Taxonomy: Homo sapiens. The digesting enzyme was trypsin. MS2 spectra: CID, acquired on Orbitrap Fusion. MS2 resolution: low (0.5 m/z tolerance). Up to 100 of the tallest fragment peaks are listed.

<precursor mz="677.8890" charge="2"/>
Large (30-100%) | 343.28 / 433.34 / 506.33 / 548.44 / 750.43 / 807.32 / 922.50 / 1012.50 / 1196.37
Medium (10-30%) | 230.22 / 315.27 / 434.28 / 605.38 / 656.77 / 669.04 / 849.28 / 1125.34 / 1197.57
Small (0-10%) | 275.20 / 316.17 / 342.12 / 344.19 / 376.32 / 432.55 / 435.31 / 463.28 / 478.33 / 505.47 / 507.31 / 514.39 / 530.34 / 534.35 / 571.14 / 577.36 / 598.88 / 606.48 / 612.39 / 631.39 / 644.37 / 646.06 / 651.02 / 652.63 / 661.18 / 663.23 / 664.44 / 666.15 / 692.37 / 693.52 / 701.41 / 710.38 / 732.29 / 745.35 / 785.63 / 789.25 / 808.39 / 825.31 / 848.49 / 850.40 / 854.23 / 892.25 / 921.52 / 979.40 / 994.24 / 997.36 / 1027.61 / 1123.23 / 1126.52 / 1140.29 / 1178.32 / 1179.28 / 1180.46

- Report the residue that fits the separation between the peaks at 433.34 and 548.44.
  Here the gap is 115.10, a match for aspartate (D) with its residue mass of 115.03.

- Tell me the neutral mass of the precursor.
  1353.763 Da, obtained as 2 × (m/z − 1.00728).

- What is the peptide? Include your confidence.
  1. [TMT6plex]-IYVSDDGK[TMT6plex] | fairly confident

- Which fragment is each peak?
  376.32: y1
433.34: y2
548.44: y3
663.23: y4
750.43: y5
849.28: y6
1012.50: y7
343.28: b1
506.33: b2
605.38: b3
692.37: b4
807.32: b5
922.50: b6
979.40: b7
530.34: y3-H2O
315.27: a1
478.33: a2
577.36: a3
669.04: parent-H2O(2+)
434.28: y2+i
507.31: b2+i
606.48: b3+i
693.52: b4+i
808.39: b5+i
850.40: y6+i